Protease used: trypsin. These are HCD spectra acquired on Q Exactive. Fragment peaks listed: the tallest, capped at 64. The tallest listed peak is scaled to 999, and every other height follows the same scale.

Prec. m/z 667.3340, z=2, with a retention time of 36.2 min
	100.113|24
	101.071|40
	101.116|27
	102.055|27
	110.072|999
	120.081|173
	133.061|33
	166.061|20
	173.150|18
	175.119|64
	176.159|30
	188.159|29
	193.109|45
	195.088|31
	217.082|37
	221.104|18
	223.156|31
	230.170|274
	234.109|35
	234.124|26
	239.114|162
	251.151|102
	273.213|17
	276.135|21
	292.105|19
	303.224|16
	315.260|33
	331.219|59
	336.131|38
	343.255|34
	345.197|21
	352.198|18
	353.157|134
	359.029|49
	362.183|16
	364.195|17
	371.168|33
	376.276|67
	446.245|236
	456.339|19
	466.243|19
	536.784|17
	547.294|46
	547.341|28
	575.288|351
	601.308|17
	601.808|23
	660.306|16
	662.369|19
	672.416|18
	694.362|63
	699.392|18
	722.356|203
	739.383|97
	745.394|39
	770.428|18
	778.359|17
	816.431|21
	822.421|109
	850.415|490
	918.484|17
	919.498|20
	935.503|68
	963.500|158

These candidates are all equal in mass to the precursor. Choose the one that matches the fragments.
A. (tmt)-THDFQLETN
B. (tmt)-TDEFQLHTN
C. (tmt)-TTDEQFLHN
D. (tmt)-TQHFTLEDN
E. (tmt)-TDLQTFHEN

Candidate B, (tmt)-TDEFQLHTN.

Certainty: high
Fragment assignments: imm Q (101.071), imm E (102.055), imm H (110.072), imm F (120.081), y1 (133.061), y2-17 (217.082), int. HT-18 (221.104), int. LH-28 (223.156), intact tag (230.170), y2 (234.109), int. HT (239.114), int. LH (251.151), int. FQ (276.135), a1 (303.224), b1 (331.219), int. LHT (352.198), y3-18 (353.157), y3 (371.168), b2 (446.245), y4-18 (466.243), a3 (547.294), b3 (575.288), b8^2 (601.308), b8^2 M+1 (601.808), a4 (694.362), b4 (722.356), a5 (822.421), b5 (850.415), a6 (935.503), b6 (963.500)